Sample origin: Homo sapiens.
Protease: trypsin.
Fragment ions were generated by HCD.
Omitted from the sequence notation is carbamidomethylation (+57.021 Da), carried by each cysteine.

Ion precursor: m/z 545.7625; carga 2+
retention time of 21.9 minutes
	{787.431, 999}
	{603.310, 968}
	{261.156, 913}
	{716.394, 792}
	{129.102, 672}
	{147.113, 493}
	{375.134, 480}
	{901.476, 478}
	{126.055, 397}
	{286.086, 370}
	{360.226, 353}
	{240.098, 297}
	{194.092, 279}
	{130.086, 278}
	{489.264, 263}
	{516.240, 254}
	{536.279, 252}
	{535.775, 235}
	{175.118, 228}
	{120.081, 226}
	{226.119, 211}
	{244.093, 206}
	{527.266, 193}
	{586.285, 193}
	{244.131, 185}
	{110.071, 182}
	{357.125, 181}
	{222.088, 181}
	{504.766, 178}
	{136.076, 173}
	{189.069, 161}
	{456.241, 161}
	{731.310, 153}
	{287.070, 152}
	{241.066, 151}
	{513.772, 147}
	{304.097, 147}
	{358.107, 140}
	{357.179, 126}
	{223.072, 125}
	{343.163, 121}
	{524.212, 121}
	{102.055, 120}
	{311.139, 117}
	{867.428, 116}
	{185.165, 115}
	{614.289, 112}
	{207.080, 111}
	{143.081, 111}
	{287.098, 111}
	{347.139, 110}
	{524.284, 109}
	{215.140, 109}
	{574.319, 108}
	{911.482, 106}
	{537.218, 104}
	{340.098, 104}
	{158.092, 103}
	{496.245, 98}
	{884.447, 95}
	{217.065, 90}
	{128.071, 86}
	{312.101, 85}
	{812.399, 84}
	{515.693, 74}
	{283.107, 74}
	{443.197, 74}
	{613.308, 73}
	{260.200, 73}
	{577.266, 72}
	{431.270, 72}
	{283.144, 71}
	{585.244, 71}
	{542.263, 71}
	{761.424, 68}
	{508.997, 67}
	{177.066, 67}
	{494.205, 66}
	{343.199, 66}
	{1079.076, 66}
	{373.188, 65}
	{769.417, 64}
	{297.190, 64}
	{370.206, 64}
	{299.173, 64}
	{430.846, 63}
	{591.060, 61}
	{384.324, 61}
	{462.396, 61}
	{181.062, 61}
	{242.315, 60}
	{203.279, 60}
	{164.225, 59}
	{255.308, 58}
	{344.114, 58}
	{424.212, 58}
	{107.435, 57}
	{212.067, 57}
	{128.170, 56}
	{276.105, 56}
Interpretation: [+42.0106]-M[+15.9949]NALNEVNK, 99%
Modified residues: acetylation on the N-terminus and oxidation on M1; Molecular formula: C44H75N13O17S; Share of listed intensity explained: 54%; Backbone bonds with an ion: 8 of 8; Source protein: Ubiquitin carboxyl-terminal hydrolase 9X (USP9X, Q93008); Measured neutral mass: 1089.510 Da; Order not shown by the fragments: none
Assigned peaks:
102.055 → Imm-E
129.102 → y1-H2O
130.086 → y1-NH3
147.113 → y1
240.098 → b2-CH4SO
244.093 → NE internal
244.131 → y2-NH3
261.156 → y2
286.086 → b2-H2O
287.070 → b2-NH3
299.173 → NAL internal
304.097 → b2
343.163 → NEV internal
343.199 → y3-NH3
347.139 → a3
357.125 → b3-H2O
357.179 → LNE internal
358.107 → b3-NH3
360.226 → y3
375.134 → b3
489.264 → y4
586.285 → y5-NH3
603.310 → y5
716.394 → y6
731.310 → b6
769.417 → y7-H2O
787.431 → y7
884.447 → y8-NH3
901.476 → y8